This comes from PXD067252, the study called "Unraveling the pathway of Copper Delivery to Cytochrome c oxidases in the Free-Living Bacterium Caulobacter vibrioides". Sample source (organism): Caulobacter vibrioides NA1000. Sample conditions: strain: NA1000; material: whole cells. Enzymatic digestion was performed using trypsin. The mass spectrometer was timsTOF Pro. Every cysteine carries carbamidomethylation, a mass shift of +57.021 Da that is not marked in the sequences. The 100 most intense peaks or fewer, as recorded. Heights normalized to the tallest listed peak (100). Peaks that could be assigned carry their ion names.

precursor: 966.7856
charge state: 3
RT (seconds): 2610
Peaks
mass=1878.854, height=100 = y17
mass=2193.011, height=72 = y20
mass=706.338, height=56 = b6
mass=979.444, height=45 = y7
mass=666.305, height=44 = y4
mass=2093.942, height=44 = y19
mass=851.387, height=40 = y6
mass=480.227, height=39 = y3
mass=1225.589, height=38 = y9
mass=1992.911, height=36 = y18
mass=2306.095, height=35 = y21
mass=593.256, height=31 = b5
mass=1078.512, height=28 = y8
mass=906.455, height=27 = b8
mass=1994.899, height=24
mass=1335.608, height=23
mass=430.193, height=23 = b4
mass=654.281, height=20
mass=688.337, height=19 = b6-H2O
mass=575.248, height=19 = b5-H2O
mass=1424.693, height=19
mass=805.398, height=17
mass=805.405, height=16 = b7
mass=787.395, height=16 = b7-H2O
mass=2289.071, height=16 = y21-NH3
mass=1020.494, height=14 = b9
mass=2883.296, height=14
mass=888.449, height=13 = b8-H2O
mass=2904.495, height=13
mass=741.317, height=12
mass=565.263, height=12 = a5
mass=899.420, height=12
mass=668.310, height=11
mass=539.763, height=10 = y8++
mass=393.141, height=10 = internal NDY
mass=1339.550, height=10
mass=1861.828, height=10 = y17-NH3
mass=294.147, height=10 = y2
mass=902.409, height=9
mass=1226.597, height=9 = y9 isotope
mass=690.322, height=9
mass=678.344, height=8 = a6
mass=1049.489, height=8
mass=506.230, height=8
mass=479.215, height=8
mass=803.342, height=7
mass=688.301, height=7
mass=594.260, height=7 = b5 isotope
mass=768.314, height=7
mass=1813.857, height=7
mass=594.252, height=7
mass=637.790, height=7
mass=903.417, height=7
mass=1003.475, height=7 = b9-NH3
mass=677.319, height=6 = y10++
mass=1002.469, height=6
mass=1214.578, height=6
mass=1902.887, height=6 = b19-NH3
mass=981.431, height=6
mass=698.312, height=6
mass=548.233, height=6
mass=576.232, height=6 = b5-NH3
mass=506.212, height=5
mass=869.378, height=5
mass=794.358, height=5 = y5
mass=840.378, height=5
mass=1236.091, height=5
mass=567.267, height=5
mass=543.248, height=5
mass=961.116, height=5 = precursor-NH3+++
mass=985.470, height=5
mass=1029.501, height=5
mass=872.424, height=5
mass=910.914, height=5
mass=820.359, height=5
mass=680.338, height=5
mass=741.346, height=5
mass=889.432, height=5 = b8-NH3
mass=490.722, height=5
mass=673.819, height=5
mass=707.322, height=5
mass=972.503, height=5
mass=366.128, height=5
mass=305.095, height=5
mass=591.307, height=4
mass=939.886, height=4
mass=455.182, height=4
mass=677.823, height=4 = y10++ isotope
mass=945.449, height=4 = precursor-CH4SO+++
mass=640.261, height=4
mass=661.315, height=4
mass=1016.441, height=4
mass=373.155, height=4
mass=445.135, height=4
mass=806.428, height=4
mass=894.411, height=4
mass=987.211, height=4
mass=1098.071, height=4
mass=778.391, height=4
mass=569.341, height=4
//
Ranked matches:
- SLNDYIVTNPGDGGAAQFVQGQWWM(ox)K 99%
Mods: oxidation on M25; Mass error: -3.2 ppm; Share of listed intensity explained: 67%; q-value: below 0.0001; From protein: TonB-dependent receptor (CCNA_00028, A0A0H3C5S7); Position in protein: 335-360; Measured neutral mass: 2897.335 Da